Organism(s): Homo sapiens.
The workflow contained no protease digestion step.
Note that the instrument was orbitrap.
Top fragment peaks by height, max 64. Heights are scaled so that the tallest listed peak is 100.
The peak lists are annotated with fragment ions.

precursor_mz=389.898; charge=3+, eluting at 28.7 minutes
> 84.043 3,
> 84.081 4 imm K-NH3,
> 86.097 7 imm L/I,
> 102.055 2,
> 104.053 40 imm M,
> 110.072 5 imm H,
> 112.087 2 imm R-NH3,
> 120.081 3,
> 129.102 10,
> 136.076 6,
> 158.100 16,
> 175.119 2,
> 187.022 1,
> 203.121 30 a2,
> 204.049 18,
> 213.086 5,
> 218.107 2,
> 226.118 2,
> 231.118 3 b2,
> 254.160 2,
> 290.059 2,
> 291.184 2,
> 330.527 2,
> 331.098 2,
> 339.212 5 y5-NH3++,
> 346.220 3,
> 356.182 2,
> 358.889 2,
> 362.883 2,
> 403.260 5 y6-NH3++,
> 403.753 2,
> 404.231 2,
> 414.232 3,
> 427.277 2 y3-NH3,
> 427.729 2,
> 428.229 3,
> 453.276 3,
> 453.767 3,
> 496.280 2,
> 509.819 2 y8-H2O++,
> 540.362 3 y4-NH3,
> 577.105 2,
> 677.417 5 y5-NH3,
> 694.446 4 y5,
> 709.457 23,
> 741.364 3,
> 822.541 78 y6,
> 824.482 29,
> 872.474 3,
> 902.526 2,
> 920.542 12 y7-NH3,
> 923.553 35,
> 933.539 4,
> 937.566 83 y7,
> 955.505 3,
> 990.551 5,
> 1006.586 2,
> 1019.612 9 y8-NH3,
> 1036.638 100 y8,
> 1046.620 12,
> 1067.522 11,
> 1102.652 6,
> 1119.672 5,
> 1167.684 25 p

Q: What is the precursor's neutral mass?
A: By the relation M = (m/z − 1.00728) × 3, M is 1166.672 Da.

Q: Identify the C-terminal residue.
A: That is leucine or isoleucine (L/I).

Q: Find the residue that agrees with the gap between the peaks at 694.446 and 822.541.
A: Gap: 128.095 | Match: lysine (K) | Residue mass: 128.095

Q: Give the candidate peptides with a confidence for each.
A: MVDKHIRRL 0.99

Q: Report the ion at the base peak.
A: The annotation at m/z 1036.638 is y8, which stands for the last 8 residues (VDKHIRRL), charge 1+.

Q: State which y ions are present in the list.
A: y5, y6, y7 and y8.

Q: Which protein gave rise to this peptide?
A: Inhibitor of growth protein 4 (ING4, Q9UNL4), residues 92 to 100 (other genes whose proteins hold it: 1).